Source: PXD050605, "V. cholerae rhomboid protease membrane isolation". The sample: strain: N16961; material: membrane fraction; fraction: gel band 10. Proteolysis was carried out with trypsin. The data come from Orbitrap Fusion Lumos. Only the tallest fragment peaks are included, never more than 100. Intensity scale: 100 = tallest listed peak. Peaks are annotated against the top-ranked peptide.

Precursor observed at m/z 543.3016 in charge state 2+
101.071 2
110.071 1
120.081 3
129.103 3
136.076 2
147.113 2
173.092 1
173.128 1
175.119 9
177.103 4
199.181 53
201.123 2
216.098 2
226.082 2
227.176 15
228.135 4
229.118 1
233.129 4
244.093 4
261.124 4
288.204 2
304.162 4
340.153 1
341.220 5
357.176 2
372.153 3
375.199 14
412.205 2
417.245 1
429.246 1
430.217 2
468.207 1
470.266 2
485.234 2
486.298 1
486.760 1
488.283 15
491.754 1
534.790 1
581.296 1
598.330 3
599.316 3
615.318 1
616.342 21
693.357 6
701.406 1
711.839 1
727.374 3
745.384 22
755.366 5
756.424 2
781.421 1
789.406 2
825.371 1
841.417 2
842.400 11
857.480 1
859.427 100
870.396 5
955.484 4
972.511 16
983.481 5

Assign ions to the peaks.
175.12 (y1 +R); 304.16 (y2 +E); 375.20 (y3 +A); 488.28 (y4 +L); 616.34 (y5 +Q); 745.38 (y6 +E); 859.43 (y7 +N); 430.22 (y7 2+); 972.51 (y8 +L); 486.76 (y8 2+); 227.18 (b2 +LL); 341.22 (b3 +N); 470.27 (b4 +E); 599.32 (y5-NH3); 727.37 (y6-H2O); 841.42 (y7-H2O); 842.40 (y7-NH3); 955.48 (y8-NH3); 581.30 (b5-NH3); 199.18 (a2); 534.79 (prec-NH3 2+); 216.10 (internal NE-CO); 226.08 (internal NE-H2O); 228.14 (internal LN); 244.09 (internal NE); 357.18 (internal LNE); 372.15 (internal NEQ); 485.23 (internal LNEQ); 101.07 (immonium Q)

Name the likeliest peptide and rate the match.
  LLNEQLAER: 99%

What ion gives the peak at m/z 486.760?
m/z: 486.760 | Ion: y8 2+ | Description: the last 8 residues (LNEQLAER), charge 2+